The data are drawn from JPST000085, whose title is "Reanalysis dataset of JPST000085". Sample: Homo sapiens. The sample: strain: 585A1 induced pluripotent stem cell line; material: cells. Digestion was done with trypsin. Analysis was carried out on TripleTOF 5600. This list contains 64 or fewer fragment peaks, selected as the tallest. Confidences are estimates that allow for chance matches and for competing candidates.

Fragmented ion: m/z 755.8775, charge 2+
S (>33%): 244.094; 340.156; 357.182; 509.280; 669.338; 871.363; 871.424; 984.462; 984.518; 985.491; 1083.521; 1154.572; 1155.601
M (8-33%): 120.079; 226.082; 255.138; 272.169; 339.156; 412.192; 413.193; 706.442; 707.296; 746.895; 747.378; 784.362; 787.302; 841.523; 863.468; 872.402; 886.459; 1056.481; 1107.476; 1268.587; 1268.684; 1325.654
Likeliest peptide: QDIAVISDSYFPR
Confidence in the match: 0.99
Modifications: none | Elemental formula: C68H103N17O22 | Precursor mass error: -3.9 ppm | Intensity explained: 44% | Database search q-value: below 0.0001 | From protein: Laminin subunit gamma-1 (LAMC1, P11047) | Measured neutral mass: 1509.740 Da
Fragment assignments: 120.079 -> F immonium, 226.082 -> b2-H2O, 244.094 -> b2, 272.169 -> y2, 340.156 -> b3-NH3, 357.182 -> b3, 509.280 -> b5-H2O, 669.338 -> y5, 747.378 -> parent-NH3++, 784.362 -> y6, 984.462 -> y8, 1154.572 -> y10